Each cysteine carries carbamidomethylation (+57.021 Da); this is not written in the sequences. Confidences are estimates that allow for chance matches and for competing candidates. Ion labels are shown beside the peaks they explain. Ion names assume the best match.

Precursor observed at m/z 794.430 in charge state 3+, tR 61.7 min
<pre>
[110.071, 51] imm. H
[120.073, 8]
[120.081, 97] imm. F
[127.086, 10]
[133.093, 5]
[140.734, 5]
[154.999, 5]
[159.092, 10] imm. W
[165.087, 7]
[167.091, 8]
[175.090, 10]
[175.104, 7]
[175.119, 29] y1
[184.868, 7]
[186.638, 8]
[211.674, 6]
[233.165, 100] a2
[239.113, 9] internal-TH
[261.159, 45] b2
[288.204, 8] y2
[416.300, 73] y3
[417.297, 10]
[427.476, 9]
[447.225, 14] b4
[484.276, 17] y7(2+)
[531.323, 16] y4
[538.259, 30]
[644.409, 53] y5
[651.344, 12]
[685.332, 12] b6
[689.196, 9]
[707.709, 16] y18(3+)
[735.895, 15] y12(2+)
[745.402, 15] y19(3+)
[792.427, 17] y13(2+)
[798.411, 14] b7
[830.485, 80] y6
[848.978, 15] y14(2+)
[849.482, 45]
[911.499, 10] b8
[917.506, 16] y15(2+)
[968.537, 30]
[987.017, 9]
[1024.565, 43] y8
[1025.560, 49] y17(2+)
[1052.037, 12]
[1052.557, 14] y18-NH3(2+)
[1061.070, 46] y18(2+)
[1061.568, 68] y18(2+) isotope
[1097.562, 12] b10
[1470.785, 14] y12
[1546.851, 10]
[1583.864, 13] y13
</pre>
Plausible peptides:
- FLADTHLLGEFLGHWLDKLR	0.99
Molecular formula: C113H169N29O28 | Theoretical neutral mass: 2380.2692 Da | Explained intensity: 79% | Taxon: Homo sapiens | Precursor neutral mass: 2380.268 Da | Stretches of unproven order: G9-E10, F11-L12

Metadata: The biological material was derived from Homo sapiens. MS2 fragmentation method: HCD.